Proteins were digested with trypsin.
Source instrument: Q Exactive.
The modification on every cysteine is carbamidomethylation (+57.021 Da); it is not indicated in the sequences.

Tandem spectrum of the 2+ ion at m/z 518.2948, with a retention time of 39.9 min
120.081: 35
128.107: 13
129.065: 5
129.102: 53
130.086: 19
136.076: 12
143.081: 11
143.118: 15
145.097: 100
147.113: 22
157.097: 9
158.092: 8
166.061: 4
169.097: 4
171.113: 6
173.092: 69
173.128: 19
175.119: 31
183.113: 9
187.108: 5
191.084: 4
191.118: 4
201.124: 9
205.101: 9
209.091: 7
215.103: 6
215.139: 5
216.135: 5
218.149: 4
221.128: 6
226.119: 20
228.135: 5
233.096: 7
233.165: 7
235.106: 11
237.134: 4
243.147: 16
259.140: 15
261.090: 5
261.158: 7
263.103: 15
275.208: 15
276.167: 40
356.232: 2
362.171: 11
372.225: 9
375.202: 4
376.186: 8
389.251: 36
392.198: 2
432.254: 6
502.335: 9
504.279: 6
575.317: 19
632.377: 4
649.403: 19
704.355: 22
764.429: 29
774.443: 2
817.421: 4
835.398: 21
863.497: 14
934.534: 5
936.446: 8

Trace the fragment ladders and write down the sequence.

Precursor m/z 518.2948, charge 2+, neutral mass 1034.575 Da.

y-ion series, C-terminus onward, starting at 19.018 (water plus a proton):
y1 147.113: +128.095 = K
y2 275.208: +128.095 = K
y3 389.251: +114.043 = N
y4 502.335: +113.084 = L/I
y5 649.403: +147.068 = F
y6 764.429: +115.026 = D
y7 863.497: +99.068 = V
y8 934.534: +71.037 = A
Mass difference, last y ion to MH+: 101.05 = T

The matched peptide reads TAVDFLNKK and has a calculated mass of 1034.576 Da. The steps do not tell L from I, so the letters chosen there are not shown by the ladders.

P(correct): 99%
Fragment assignments: 120.081 [immonium F], 129.102 [y1-H2O], 130.086 [y1-NH3], 143.118 [int(AV-CO)], 145.097 [a2], 147.113 [y1], 171.113 [int(AV)], 173.092 [b2], 187.108 [int(VD-CO)], 215.103 [int(VD)], 228.135 [int(LN)], 233.165 [int(FL-CO)], 235.106 [int(DF-CO)], 243.147 [int(NK)], 261.158 [int(FL)], 263.103 [int(DF)], 275.208 [y2], 362.171 [int(VDF)], 372.225 [y3-NH3], 375.202 [int(FLN)], 376.186 [int(DFL)], 389.251 [y3], 432.254 [y7++], 502.335 [y4], 632.377 [y5-NH3], 649.403 [y5], 764.429 [y6], 863.497 [y7], 934.534 [y8]